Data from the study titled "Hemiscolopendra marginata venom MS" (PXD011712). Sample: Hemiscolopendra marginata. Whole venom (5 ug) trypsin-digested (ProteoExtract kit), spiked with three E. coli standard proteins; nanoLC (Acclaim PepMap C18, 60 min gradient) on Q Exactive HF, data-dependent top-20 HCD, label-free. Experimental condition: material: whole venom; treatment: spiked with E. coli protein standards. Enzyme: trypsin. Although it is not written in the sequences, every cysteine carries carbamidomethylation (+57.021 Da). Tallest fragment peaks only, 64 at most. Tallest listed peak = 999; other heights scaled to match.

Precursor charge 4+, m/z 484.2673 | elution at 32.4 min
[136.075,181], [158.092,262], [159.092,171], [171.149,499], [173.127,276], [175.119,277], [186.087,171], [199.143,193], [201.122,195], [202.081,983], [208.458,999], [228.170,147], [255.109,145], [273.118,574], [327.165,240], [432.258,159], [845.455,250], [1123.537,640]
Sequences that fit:
- LSNAVVVKYDNWLKER [strong, 90%]
Modifications: none; Precursor mass error: -1.1 ppm; Share of listed intensity explained: 47%; Cleavages seen: 5 of 15; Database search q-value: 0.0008; Protein match: Venom protein (A0A646QF81); Neutral mass: 1933.040 Da; Residues whose order the peaks leave open: L1-S2, N3-K8, Y9-D10, N11-L13, K14-E15
Interpreted peaks:
y1	175.119
y3	432.258
y6	845.455
y8	1123.537
b2	201.122
y1-NH3	158.092
a2	173.127
internal-SNA	273.118
immonium Y	136.075
immonium W	159.092